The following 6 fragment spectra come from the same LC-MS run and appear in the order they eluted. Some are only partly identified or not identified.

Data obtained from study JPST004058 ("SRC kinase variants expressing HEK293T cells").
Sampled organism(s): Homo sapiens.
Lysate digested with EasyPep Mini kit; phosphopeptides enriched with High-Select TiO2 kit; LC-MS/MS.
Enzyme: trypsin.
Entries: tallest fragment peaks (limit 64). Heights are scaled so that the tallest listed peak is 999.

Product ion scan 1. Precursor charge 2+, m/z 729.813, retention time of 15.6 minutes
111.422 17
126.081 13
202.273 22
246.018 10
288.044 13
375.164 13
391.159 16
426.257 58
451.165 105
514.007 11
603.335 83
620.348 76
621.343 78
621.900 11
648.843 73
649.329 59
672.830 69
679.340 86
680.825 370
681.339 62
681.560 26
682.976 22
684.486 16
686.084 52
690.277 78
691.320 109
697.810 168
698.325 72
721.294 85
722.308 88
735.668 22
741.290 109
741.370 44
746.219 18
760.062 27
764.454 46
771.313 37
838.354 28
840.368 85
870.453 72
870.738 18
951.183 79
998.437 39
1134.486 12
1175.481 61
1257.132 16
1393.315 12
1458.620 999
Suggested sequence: no reliable match

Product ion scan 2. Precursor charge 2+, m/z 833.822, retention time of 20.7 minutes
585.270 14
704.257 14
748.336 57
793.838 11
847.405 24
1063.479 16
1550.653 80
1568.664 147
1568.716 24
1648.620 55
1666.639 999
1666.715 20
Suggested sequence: none found

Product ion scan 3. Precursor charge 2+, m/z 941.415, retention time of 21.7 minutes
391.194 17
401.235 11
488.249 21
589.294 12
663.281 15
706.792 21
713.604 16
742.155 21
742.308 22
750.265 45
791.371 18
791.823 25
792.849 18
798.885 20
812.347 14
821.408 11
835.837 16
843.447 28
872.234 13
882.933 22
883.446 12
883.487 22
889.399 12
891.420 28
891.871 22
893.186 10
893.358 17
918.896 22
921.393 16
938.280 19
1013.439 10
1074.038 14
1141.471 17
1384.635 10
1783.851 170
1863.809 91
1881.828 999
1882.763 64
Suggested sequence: unidentified

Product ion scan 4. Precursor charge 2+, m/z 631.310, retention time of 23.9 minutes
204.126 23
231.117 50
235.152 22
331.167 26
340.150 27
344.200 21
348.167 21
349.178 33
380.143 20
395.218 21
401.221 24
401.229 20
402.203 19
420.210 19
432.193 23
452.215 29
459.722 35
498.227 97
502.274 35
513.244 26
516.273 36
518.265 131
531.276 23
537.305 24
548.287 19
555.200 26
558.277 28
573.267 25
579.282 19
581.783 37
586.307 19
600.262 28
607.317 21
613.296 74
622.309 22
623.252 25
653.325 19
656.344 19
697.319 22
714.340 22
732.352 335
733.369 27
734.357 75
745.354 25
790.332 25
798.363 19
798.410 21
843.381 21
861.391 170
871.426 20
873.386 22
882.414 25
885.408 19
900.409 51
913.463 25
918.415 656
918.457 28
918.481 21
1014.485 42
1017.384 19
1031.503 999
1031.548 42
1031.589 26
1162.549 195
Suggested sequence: VMLGETNPADSK
ID confidence: very likely
Lower-ranked matches: none found
Bonds covered: 8 of 11
Fragment matches: 231.12: b2, 331.17: y3-18, 344.20: b3, 349.18: y3, 401.22: b4, 402.20: y4-18, 420.21: y4, 573.27: y11-17^2+, 581.78: y11^2+, 613.30: b6-18, 622.31: precursor-18^2+, 714.34: y7-18, 732.35: y7, 745.35: b7, 843.38: y8-18, 861.39: y8, 900.41: y9-18, 913.46: b9, 918.42: y9, 1014.49: y10-17, 1031.50: y10, 1162.55: y11

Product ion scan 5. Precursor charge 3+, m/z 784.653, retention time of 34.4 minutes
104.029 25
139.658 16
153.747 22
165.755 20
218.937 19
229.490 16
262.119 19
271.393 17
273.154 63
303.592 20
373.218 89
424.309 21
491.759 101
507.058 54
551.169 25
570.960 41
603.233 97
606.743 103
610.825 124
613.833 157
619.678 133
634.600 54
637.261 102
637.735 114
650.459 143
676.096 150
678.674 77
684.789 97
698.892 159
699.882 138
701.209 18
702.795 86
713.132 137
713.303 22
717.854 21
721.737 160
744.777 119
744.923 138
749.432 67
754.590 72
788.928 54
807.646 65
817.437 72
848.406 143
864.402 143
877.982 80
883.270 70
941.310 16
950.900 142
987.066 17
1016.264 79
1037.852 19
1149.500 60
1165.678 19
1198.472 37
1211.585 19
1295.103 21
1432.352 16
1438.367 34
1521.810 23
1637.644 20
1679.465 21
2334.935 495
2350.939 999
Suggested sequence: no confident match

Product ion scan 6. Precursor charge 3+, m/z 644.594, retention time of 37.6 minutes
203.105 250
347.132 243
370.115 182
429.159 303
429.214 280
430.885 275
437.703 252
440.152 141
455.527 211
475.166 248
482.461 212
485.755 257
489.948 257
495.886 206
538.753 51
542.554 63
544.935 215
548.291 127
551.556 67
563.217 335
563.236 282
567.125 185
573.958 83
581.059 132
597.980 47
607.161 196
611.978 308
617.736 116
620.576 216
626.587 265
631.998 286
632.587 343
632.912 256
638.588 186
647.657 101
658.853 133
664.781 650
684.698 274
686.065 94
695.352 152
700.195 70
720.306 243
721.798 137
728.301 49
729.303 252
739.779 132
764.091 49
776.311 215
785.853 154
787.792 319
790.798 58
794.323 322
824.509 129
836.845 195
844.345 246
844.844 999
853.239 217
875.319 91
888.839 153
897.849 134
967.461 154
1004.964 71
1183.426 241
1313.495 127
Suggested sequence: no reliable match